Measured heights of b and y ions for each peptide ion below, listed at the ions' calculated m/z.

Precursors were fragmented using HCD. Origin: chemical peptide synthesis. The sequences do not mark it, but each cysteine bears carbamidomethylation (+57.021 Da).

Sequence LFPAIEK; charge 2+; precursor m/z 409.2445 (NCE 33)
1) [147.113, 160] = y1
2) [261.160, 100] = b2
3) [276.155, 280] = y2
4) [279.168, 350] = y5++
5) [389.239, 270] = y3
6) [460.277, 300] = y4
7) [557.329, 999] = y5
8) [704.398, 60] = y6

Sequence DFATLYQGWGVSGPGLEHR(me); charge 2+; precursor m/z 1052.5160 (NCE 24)
1) [326.194, 220] = y2
2) [435.187, 150] = b4
3) [455.236, 130] = y3
4) [548.271, 190] = b5
5) [711.335, 350] = b6
6) [722.394, 190] = y6
7) [778.884, 150] = y14++
8) [779.416, 689] = y7
9) [866.448, 699] = y8
10) [885.950, 430] = y16++
11) [896.415, 160] = b8
12) [1022.538, 999] = y10
13) [1082.494, 140] = b9
14) [1208.617, 210] = y11
15) [1265.639, 849] = y12
16) [1393.697, 470] = y13
17) [1556.760, 460] = y14

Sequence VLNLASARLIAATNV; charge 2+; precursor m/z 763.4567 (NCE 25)
1) [118.086, 30] = y1
2) [213.160, 290] = b2
3) [232.129, 749] = y2
4) [327.203, 899] = b3
5) [333.177, 619] = y3
6) [404.214, 270] = y4
7) [440.287, 360] = b4
8) [469.793, 40] = b9++
9) [475.251, 380] = y5
10) [511.324, 100] = b5
11) [526.335, 90] = b10++
12) [561.853, 210] = b11++
13) [588.335, 70] = y6
14) [597.372, 300] = b12++
15) [598.356, 50] = b6
16) [647.896, 280] = b13++
17) [657.380, 20] = y13++
18) [701.419, 30] = y7
19) [704.917, 190] = b14++
20) [713.922, 60] = y14++
21) [825.494, 80] = b8
22) [857.520, 90] = y8
23) [928.557, 140] = y9
24) [938.578, 140] = b9
25) [1015.589, 589] = y10
26) [1051.662, 959] = b10
27) [1086.627, 999] = y11
28) [1122.699, 619] = b11
29) [1193.736, 809] = b12
30) [1199.711, 160] = y12
31) [1294.784, 549] = b13
32) [1313.754, 210] = y13

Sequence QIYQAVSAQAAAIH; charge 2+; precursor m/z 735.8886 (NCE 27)
1) [156.077, 400] = y1
2) [242.150, 539] = b2
3) [269.161, 130] = y2
4) [340.198, 190] = y3
5) [405.213, 260] = b3
6) [411.235, 130] = y4
7) [482.272, 120] = y5
8) [533.272, 100] = b4
9) [533.786, 80] = y11++
10) [604.309, 90] = b5
11) [610.331, 100] = y6
12) [615.317, 130] = y12++
13) [681.368, 190] = y7
14) [703.377, 160] = b6
15) [768.400, 999] = y8
16) [867.468, 699] = y9
17) [938.505, 639] = y10
18) [1066.564, 280] = y11
19) [1229.627, 749] = y12

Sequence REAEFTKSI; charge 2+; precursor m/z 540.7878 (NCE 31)
1) [132.102, 70] = y1
2) [219.134, 310] = y2
3) [286.151, 10] = b2
4) [347.229, 120] = y3
5) [357.188, 20] = b3
6) [367.677, 20] = b6++
7) [431.725, 30] = b7++
8) [448.277, 20] = y4
9) [475.241, 639] = b8++
10) [486.231, 290] = b4
11) [595.345, 10] = y5
12) [633.299, 430] = b5
13) [734.347, 999] = b6
14) [862.442, 549] = b7
15) [949.474, 20] = b8

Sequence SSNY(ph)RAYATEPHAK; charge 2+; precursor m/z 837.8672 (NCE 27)
1) [218.150, 90] = y2
2) [355.209, 70] = y3
3) [452.262, 979] = y4
4) [581.304, 130] = y5
5) [660.766, 30] = b11++
6) [682.352, 90] = y6
7) [688.245, 60] = b5
8) [729.296, 749] = b12++
9) [750.835, 230] = y12++
10) [753.389, 140] = y7
11) [764.814, 779] = b13++
12) [794.351, 40] = y13++
13) [916.452, 90] = y8
14) [922.345, 150] = b7
15) [987.489, 70] = y9
16) [993.383, 150] = b8
17) [1094.430, 90] = b9
18) [1223.473, 999] = b10
19) [1457.585, 80] = b12

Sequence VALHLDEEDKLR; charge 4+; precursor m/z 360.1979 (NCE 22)
1) [171.113, 20] = b2
2) [175.119, 10] = y1
3) [208.653, 20] = y3++
4) [266.166, 80] = y4++
5) [288.203, 40] = y2
6) [330.687, 10] = y5++
7) [385.532, 390] = y9+++
8) [395.209, 40] = y6++
9) [416.298, 20] = y3
10) [423.226, 260] = y10+++
11) [446.905, 999] = y11+++
12) [452.722, 60] = y7++
13) [509.264, 160] = y8++
14) [531.325, 20] = y4
15) [577.794, 230] = y9++
16) [904.437, 10] = y7

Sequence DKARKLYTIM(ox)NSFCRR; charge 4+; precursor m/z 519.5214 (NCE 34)
1) [166.114, 12] = y2++
2) [175.119, 375] = y1
3) [236.137, 37] = b4++
4) [244.129, 100] = b2
5) [246.129, 25] = y3++
6) [300.185, 100] = b5++
7) [315.166, 25] = b3
8) [319.663, 25] = y4++
9) [356.727, 425] = b6++
10) [363.179, 325] = y5++
11) [367.176, 25] = y8+++
12) [420.201, 137] = y6++
13) [438.259, 375] = b7++
14) [455.213, 37] = y10+++
15) [471.267, 162] = b4
16) [488.782, 237] = b8++
17) [493.718, 287] = y7++
18) [545.324, 150] = b9++
19) [550.260, 325] = y8++
20) [587.640, 62] = y13+++
21) [599.362, 137] = b5
22) [600.784, 537] = y9++
23) [611.319, 999] = y14+++
24) [618.842, 37] = b10++
25) [634.322, 62] = b15+++
26) [638.319, 25] = y4
27) [654.017, 50] = y15+++
28) [682.316, 362] = y10++
29) [712.446, 100] = b6
30) [738.858, 62] = y11++
31) [802.905, 25] = y12++
32) [875.510, 25] = b7

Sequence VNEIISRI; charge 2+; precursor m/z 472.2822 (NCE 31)
1) [132.102, 70] = y1
2) [214.119, 260] = b2
3) [343.161, 230] = b3
4) [375.235, 440] = y3
5) [488.319, 999] = y4
6) [601.403, 460] = y5
7) [730.446, 649] = y6
8) [844.489, 340] = y7

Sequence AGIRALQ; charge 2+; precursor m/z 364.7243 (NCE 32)
1) [129.066, 110] = b2
2) [147.076, 719] = y1
3) [398.251, 430] = b4
4) [469.288, 490] = b5
5) [487.299, 440] = y4
6) [582.372, 549] = b6
7) [600.383, 310] = y5
8) [657.404, 999] = y6